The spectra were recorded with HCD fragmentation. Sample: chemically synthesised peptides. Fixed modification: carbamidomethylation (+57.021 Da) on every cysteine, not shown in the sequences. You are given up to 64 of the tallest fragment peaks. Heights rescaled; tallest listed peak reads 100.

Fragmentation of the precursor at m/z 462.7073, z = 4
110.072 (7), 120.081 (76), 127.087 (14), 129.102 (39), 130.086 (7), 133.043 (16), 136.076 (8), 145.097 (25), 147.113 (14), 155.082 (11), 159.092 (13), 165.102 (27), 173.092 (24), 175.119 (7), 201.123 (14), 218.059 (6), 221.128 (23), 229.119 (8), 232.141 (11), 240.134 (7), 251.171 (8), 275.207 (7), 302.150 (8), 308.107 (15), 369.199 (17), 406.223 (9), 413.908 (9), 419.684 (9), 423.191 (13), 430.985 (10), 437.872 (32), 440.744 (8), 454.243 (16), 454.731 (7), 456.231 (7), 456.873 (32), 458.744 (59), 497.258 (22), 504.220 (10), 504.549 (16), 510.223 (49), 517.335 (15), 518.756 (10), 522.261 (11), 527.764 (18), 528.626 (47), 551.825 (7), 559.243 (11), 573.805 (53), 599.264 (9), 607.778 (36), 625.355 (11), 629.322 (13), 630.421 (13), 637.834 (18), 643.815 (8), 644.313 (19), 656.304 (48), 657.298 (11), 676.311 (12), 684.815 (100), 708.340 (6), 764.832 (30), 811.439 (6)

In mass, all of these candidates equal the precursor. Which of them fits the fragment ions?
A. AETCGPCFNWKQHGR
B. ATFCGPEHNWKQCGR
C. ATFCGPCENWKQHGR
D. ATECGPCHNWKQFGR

(C)
Ion matches (b and y): 7 for A, 11 for B, 16 for C and 4 for D.

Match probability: 0.99
Ion assignments: 684.815 -> y_11++, 120.081 -> F immonium, 510.223 -> y_12+++, 656.304 -> y_10++, 607.778 -> y_9++, 437.872 -> y_10+++, 764.832 -> y_12++, 145.097 -> a_2+, 173.092 -> b_2+, 497.258 -> y_4+, 527.764 -> y_8++, 369.199 -> y_3+, 133.043 -> C(cam) immonium, 308.107 -> int(FC), 159.092 -> W immonium, 155.082 -> b_2-H2O+, 232.141 -> y_2+, 625.355 -> y_5+, 559.243 -> y_13+++, 518.756 -> y_8-H2O++, 406.223 -> y_6++, 419.684 -> y_13++++, 599.264 -> y_9-NH3++, 302.150 -> b_3-H2O+, 175.119 -> y_1+, 110.072 -> H immonium, 454.731 -> y_7-NH3++, 218.059 -> int(CG), 811.439 -> y_6+